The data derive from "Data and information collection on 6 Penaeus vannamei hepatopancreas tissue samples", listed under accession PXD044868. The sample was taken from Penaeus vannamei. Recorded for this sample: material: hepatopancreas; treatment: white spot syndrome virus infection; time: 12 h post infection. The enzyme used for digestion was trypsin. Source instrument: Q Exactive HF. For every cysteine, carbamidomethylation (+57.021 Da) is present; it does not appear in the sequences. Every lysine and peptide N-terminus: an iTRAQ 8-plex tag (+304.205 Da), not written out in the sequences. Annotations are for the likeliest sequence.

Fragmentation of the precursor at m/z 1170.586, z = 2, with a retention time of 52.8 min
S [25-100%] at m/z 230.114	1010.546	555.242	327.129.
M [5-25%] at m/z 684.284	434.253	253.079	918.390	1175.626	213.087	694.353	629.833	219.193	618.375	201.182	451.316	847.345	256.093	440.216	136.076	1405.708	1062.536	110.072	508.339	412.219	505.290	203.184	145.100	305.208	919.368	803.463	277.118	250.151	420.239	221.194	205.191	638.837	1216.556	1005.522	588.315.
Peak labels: 230.114 = y2 +PN, 434.253 = b1 +E, 505.290 = b2 +A, 618.375 = b3 +L, 803.463 = b6 +GGA, 1005.522 = b8 +DS, 1062.536 = b9 +G, 1175.626 = b10 +L, 1405.708 = b12 +TE, 213.087 = y2-NH3
Likeliest peptide: EALGGADSGLTEFESATGIPN 90%
Modified residues: only the fixed ones
Formula: C93[13C]7H158N25[15N]O38
Calculated mass: 2339.1436 Da
Matched intensity: 34%
Backbone bonds with an ion: 9 of 20
Observed mass: 2339.157 Da
Specificity: one end was not made by the enzyme